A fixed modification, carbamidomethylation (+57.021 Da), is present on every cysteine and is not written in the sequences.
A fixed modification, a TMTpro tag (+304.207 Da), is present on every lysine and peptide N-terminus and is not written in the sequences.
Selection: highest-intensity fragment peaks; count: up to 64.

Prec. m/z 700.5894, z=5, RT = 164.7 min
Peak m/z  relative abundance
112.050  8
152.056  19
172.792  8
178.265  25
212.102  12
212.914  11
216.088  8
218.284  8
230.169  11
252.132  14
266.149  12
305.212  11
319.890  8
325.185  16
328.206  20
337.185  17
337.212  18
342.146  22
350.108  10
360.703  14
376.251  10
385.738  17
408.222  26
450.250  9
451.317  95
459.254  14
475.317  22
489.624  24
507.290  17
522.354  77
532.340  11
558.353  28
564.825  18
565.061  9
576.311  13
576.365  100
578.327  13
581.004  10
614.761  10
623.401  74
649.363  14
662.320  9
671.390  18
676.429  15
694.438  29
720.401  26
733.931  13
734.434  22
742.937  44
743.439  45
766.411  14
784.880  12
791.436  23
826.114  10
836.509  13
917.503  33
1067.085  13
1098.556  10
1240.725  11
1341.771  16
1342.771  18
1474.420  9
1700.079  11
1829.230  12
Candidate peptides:
* AVTPPM[Oxidation]PLLTPAT[Phospho]PGGLPPAAAVAAAAATAK, very likely, 90%
Modifications: oxidation on M6 and phosphorylation on T13
Chemical formula: C143[13C]14H263N34[15N]4O46PS
Calculated monoisotopic mass: 3497.9218 Da
Error: -3.2 ppm
Share of listed intensity explained: 62%
Cleavages seen: 12 of 30
Identified fragments:
int PGG 212.102
int PPA 266.149
tag ion 305.212
int PGGL 325.185
int PPAA 337.185
int PPM[Oxidation] 342.146
int PAT[Phospho] 350.108
b1 376.251
int PPAAA 408.222
y1 451.317
b2 475.317
int PPAAAV 507.290
y2 522.354
b3-H2O 558.353
b3 576.365
y3 623.401
y4-H2O 676.429
y4 694.438
y14-H2O++ 733.931
y14-H2O++ isotope 734.434
y14++ 742.937
y14++ isotope 743.439
y6 836.509
b6 917.503
b9 1240.725
b10 1341.771
b10 isotope 1342.771

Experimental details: Sample conditions: fraction: 1. Peptides were generated by digestion with trypsin. Peptide fragmentation: HCD.